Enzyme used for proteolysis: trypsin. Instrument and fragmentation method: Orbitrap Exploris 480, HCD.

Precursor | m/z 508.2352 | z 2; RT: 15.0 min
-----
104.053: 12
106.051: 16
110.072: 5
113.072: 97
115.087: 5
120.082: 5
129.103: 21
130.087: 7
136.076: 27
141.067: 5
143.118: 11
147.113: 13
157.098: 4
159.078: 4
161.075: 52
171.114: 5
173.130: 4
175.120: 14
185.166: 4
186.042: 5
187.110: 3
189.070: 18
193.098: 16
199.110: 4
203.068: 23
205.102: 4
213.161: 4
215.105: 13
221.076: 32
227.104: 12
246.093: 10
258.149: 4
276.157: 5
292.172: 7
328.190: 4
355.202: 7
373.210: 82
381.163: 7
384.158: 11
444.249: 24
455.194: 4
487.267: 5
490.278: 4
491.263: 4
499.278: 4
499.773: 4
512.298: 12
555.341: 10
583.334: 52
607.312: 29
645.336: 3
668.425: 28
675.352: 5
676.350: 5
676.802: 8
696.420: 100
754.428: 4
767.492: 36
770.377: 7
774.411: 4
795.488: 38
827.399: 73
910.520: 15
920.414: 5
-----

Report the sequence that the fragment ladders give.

The neutral mass of the precursor (m/z 508.2352, 2+) is 1014.456 Da.

The y series goes from the C-terminus, and its starting value is water plus a proton (19.018):
y1 147.113: +128.095 = K
y2 276.157: +129.044 = E
y3 373.210: +97.053 = P
y4 444.249: +71.039 = A
y5 607.312: +163.063 = Y
y6 770.377: +163.065 = Y
y7 827.399: +57.022 = G
Going from the last y ion to the whole peptide (MH+): 188.06 = a gap consistent with G + M, or S + T

For the b series, read from the N-terminus and start from a proton (1.007):
b2 189.070: +188.063 = a gap consistent with G + M, or S + T
b3 246.093: +57.023 = G

From these steps alone: [188.063 Da]GYYAPEK.

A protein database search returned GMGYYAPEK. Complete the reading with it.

The gap of 188.063 is GM, calculated 188.062.
Its calculated mass is 1014.448 Da, and the precursor gives 1014.456.

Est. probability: 99%
Peak labels: [(147.11, "y1"), (276.16, "y2"), (373.21, "y3"), (444.25, "y4"), (607.31, "y5"), (770.38, "y6"), (827.40, "y7"), (189.07, "b2"), (246.09, "b3"), (129.10, "y1-H2O"), (130.09, "y1-NH3"), (258.15, "y2-H2O"), (355.20, "y3-H2O"), (161.08, "a2"), (384.16, "internal GYY"), (455.19, "internal GYYA"), (104.05, "immonium M"), (136.08, "immonium Y")]